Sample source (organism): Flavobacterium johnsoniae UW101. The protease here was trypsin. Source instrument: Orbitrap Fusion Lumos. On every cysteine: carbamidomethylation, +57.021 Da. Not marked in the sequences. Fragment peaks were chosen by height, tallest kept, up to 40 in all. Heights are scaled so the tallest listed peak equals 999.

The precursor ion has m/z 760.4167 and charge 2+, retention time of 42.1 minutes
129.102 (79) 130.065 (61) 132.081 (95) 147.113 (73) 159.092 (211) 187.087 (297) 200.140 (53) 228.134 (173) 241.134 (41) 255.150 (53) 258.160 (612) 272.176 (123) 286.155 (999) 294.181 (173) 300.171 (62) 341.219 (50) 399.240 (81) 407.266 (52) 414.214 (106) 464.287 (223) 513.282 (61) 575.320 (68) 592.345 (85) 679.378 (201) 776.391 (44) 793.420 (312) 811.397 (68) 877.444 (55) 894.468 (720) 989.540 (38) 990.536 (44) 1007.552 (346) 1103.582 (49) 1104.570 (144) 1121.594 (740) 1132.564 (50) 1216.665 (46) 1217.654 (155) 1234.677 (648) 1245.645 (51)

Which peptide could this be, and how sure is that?
VWLNLTNSQGLFK, 99%

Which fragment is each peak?
y1 = 147.113; y2 = 294.181; y3 = 407.266; y4 = 464.287; y5 = 592.345; y6 = 679.378; y7 = 793.420; y8 = 894.468; y9 = 1007.552; y10 = 1121.594; y11 = 1234.677; b2 = 286.155; b3 = 399.240; b4 = 513.282; y1-H2O = 129.102; y5-NH3 = 575.320; y7-NH3 = 776.391; y8-NH3 = 877.444; y9-H2O = 989.540; y10-H2O = 1103.582; y10-NH3 = 1104.570; y11-H2O = 1216.665; y11-NH3 = 1217.654; a2 = 258.160; int(LN-CO) = 200.140; int(LN) = 228.134; int(WL-CO) = 272.176; int(WL) = 300.171; int(LNL) = 341.219; int(WLN) = 414.214; immonium W = 159.092; y9-H2O M+1 = 990.536